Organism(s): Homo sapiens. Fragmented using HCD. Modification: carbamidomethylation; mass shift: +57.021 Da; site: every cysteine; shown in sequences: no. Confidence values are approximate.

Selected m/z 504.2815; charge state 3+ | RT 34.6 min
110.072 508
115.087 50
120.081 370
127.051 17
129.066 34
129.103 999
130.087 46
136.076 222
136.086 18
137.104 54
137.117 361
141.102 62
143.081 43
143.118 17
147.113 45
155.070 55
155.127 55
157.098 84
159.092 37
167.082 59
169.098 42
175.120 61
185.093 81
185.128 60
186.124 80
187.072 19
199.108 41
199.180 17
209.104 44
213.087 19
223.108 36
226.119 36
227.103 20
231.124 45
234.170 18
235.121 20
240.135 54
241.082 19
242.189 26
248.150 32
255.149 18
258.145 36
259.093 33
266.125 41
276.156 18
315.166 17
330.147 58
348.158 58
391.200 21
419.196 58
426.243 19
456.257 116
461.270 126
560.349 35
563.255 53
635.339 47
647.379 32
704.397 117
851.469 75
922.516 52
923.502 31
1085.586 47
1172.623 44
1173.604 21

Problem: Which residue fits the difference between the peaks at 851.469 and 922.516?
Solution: The gap is 71.047, which matches alanine (A), residue mass 71.037.

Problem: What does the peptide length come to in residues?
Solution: Residues: 14.

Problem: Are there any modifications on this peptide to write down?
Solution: No.

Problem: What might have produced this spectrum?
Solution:
  LKPSYAFGSVGKEK (prob. 0.99)

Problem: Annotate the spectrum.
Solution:
mz,ion
120.08,Imm-F
129.10,y1-H2O
130.09,y1-NH3
136.08,Imm-Y
147.11,y1
242.19,b2
258.15,y2-H2O
276.16,y2
330.15,internal-PSY-H2O
348.16,internal-PSY
391.20,internal-FGSV
419.20,internal-PSYA
426.24,y8++
461.27,y4
560.35,y5
635.34,y12++
647.38,y6
704.40,y7
851.47,y8
922.52,y9
1085.59,y10
1172.62,y11

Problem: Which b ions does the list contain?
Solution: b2.

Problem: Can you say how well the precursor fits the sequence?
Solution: Since the calculated m/z is 504.2803, the error works out to +2.3 ppm.

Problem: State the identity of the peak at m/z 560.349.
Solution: mz=560.349; ion=y5; description=the last 5 residues (VGKEK), charge 1+

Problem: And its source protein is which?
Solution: Peptidyl-prolyl cis-trans isomerase FKBP4 (FKBP4, Q02790), residues 221 to 234.